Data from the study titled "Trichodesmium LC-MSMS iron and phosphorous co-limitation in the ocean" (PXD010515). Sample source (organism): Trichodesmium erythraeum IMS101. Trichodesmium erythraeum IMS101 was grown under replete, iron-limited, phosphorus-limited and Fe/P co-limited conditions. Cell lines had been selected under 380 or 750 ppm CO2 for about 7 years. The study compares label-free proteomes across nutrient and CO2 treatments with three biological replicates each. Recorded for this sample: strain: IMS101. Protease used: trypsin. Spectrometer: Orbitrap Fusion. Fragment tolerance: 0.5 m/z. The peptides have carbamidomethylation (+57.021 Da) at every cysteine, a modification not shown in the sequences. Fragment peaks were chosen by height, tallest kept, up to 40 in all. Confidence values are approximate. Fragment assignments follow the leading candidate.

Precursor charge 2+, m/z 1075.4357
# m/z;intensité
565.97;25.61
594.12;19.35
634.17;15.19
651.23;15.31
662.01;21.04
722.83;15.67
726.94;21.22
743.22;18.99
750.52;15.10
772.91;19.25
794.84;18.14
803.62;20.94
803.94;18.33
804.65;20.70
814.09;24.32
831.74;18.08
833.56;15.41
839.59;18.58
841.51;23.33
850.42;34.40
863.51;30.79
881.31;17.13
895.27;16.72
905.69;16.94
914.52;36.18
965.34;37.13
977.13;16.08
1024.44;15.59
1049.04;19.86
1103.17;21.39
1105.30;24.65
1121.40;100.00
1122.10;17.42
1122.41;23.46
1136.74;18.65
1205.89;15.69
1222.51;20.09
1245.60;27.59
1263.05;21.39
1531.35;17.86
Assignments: 594.12 [y5]; 651.23 [y6 +G]; 895.27 [y8 +ED]; 1024.44 [y9 +E]; 1121.40 [y10 +P]; 1222.51 [y11 +T]; 634.17 [y6-NH3]
Peptide call: LAEM[Oxidation]CCFTPEEDGSFNAR, 90%
Modifications: oxidation on M4; Formula: C88H132N24O33S3; Theoretical neutral mass: 2148.8551 Da; Mass error: +0.8 ppm; Share of listed intensity explained: 22%; Cleavages seen: 6 of 17; From protein: Ferritin and Dps (dps, Q5GMY2); Location: 100-117; Species: Trichodesmium erythraeum; Precursor neutral mass: 2148.857 Da